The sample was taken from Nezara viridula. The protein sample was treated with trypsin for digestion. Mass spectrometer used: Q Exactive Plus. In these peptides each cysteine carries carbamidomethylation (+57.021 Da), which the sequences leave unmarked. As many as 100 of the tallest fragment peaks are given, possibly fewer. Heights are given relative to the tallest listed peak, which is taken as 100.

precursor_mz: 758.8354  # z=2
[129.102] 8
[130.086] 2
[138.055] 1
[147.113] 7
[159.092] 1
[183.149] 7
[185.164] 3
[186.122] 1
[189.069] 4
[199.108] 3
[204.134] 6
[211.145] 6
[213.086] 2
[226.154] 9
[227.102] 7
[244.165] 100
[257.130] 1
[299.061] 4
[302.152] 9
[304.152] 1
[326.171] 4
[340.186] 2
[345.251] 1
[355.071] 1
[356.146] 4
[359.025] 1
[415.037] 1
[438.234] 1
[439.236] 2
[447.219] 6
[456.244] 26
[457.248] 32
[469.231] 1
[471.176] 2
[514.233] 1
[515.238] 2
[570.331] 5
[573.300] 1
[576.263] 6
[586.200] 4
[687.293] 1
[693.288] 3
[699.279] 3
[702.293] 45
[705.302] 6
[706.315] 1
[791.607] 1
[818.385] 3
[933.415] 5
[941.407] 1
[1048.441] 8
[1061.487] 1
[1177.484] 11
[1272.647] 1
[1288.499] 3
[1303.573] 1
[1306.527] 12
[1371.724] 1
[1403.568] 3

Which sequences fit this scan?
LPEEDDIEEGGEGK
Probability correct: 0.99

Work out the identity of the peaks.
147.113 = y1 | 204.134 = y2 | 447.219 = y5 | 576.263 = y6 | 705.302 = y7 | 818.385 = y8 | 933.415 = y9 | 1048.441 = y10 | 1177.484 = y11 | 1306.527 = y12 | 1403.568 = y13 | 702.293 = y13²⁺ | 211.145 = b2 | 340.186 = b3 | 469.231 = b4 | 699.279 = b6 | 941.407 = b8 | 129.102 = y1-H2O | 130.086 = y1-NH3 | 186.122 = y2-H2O | 687.293 = y7-H2O | 693.288 = y13-H2O²⁺ | 183.149 = a2 | 356.146 = PEE internal | 586.200 = PEEDD internal

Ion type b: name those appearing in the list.
b2, b3, b4, b6 and b8.

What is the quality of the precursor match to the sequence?
Calculation gives m/z 758.8361, hence an error of -0.9 ppm.